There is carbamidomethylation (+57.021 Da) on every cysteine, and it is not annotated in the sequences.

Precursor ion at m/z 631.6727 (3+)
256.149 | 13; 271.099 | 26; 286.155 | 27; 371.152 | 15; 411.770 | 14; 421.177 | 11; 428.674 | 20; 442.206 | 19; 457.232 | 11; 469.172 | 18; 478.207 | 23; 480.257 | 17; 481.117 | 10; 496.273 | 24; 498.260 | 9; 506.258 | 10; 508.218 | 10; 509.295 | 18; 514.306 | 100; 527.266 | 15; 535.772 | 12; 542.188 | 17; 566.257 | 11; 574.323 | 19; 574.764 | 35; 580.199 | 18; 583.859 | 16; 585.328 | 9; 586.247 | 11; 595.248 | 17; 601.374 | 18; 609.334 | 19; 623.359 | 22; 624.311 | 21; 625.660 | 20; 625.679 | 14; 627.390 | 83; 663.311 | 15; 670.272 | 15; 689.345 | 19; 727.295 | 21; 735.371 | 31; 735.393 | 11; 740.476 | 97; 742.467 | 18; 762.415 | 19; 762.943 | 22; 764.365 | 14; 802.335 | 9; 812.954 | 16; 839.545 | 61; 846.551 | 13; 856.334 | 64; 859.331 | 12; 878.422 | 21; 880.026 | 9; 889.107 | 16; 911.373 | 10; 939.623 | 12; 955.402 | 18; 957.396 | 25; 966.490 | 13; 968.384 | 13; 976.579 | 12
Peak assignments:
y4	514.306
y5 +L	627.390
y6 +L	740.476
y7 +V	839.545
y10^2 +EVV	583.859
y14^2	812.954
b6	727.295
b7 +E	856.334
b7^2	428.674
b8 +V	955.402
b8^2	478.207
y7-NH3^2	411.770
parent-H2O^3	625.679
internal EEVV	457.232
Matches:
- HMTPMEEVVVLLNKPR (99%)
Theoretical neutral mass: 1892.0012 Da
Precursor mass error: -2.6 ppm
Bonds covered: 8 of 15
Taxon: Akkermansia muciniphila
Neutral mass: 1891.996 Da

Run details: This one is from Akkermansia muciniphila ATCC BAA-835. Recorded for this sample: strain: ATCC BAA-835; treatment: monoculture; medium: BHI base medium; material: cell pellet; time: 24 h. Digest: trypsin. Spectra were acquired on timsTOF Pro.